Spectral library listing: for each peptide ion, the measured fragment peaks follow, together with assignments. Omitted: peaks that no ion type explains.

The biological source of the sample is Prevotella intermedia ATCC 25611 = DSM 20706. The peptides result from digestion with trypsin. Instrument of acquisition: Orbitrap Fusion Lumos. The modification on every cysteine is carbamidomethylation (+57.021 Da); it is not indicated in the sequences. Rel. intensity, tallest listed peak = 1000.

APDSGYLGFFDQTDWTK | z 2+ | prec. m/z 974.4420
120.081=62 imm. F; 129.102=61 y1-18; 130.086=61 y1-17; 136.076=115 imm. Y; 141.102=221 a2; 147.113=114 y1; 159.092=143 imm. W; 169.097=113 b2; 213.087=373 internal PD; 230.114=67 internal QT;
248.161=251 y2; 266.114=65 b3-18; 282.109=84 internal PDS-18; 284.125=234 b3; 300.120=255 internal PDS; 308.125=136 internal SGY; 343.162=57 a4; 357.141=148 internal PDSG; 371.157=121 b4; 400.183=85 a5;
410.168=81 b5-18; 421.209=53 internal SGYL; 423.152=57 internal DSGY; 428.178=143 b5; 434.241=310 y3; 460.169=61 internal DQTD; 492.210=307 internal FDQT; 520.205=242 internal PDSGY; 549.268=206 y4; 563.247=493 a6;
573.231=82 b6-18; 591.242=223 b6; 633.289=122 y5-17; 650.315=273 y5; 676.331=206 a7; 686.316=61 b7-18; 704.326=121 b7; 760.362=60 y6-18; 761.350=170 b8; 778.375=267 y6;
893.401=252 y7; 908.414=55 b9; 1040.469=343 y8; 1170.515=59 b11; 1187.538=241 y9; 1226.548=90 y10-18; 1244.559=1000 y10; 1357.643=477 y11; 1520.707=116 y12; 1577.725=126 y13;
1664.759=115 y14; 1779.784=90 y15
Estimated probability: 99%

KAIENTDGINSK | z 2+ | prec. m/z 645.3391
101.107=125 a1; 129.102=1000 y1-18; 130.086=92 y1-17; 147.113=267 y1; 182.129=89 b2-18; 183.113=70 b2-17; 200.139=206 b2; 216.134=67 y2-18; 234.145=380 y2; 285.229=116 a3;
295.213=189 b3-18; 296.197=72 b3-17; 313.223=244 b3; 331.161=121 y3-17; 348.187=448 y3; 442.265=135 b4; 461.270=56 y4; 518.293=446 y5; 633.322=108 y6; 636.331=119 precursor-18(2+);
636.829=308 precursor-17(2+); 734.368=155 y7; 772.383=193 b7; 829.405=86 b8; 831.382=67 y8-17; 848.411=302 y8; 849.414=304 y8+i; 942.491=211 b9; 960.432=162 y9-17; 977.449=694 y9;
1056.529=87 b10; 1090.536=367 y10; 1091.538=384 y10+i; 1161.572=381 y11
Estimated probability: 99%

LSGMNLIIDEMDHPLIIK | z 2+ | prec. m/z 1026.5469
147.113=140 y1; 201.124=208 b2; 240.134=330 b3-18; 258.147=124 b3; 260.197=132 y2; 324.228=187 internal PLI; 390.143=186 internal SGMN; 416.197=172 internal GMNL; 475.231=104 a5; 486.202=485 b5-17;
503.228=268 b5; 583.418=683 y5; 588.316=171 a6; 599.286=314 b6-17; 616.312=383 b6; 720.478=512 y6; 1210.613=594 y10; 1323.696=1000 y11; 1436.779=585 y12; 1663.904=172 y14
Estimated probability: 99%